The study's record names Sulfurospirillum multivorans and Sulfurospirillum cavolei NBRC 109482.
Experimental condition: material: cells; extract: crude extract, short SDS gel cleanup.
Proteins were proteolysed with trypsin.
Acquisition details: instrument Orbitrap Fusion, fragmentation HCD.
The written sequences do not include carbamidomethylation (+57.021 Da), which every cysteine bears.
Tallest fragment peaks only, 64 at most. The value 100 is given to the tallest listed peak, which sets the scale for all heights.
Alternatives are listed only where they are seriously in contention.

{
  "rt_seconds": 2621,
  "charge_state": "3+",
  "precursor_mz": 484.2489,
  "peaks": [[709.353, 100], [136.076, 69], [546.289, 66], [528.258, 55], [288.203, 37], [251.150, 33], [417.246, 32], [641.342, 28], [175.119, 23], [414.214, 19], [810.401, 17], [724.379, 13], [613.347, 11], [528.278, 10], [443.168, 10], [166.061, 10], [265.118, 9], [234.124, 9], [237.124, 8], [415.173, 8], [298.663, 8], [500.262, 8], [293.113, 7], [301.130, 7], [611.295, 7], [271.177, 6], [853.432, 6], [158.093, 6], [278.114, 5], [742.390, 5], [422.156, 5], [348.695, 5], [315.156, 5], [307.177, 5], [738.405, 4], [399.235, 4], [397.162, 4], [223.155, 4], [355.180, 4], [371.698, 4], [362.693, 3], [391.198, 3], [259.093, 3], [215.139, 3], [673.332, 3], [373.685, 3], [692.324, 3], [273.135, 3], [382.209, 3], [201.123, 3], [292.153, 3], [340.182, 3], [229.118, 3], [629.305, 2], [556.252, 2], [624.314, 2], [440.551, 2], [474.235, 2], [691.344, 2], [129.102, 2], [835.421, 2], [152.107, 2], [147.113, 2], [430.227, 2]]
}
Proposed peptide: IHYNLTYEELR
Confidence: 0.99
Lower-ranked matches: none
Modified residues: none
Matched intensity: 85%
Bond coverage: 9 of 10
From protein: Phosphoenolpyruvate carboxykinase (ATP) (pckA, A0AA86AKD5)
Protein's organism: Sulfurospirillum multivorans
Precursor neutral mass: 1449.725 Da
Matched peaks: {"imm Y": 136.076, "y1-NH3": 158.093, "y1": 175.119, "int. LT": 215.139, "a2": 223.155, "int. TY-CO": 237.124, "b2": 251.150, "int. EE": 259.093, "int. TY": 265.118, "y2-NH3": 271.177, "int. HY-CO": 273.135, "int. YN": 278.114, "y2": 288.203, "int. YE": 293.113, "int. HY": 301.130, "y5++": 355.180, "b6-H2O++": 362.693, "b6++": 371.698, "int. YNL": 391.198, "y3-H2O": 399.235, "b3": 414.214, "int. HYN": 415.173, "y3": 417.246, "int. YEE": 422.156, "a4": 500.262, "b4": 528.258, "y4-H2O": 528.278, "y4": 546.289, "a5": 613.347, "b5-NH3": 624.314, "b5": 641.342, "y5-H2O": 691.344, "y5-NH3": 692.324, "y5": 709.353, "b6-H2O": 724.379, "b6": 742.390, "y6": 810.401}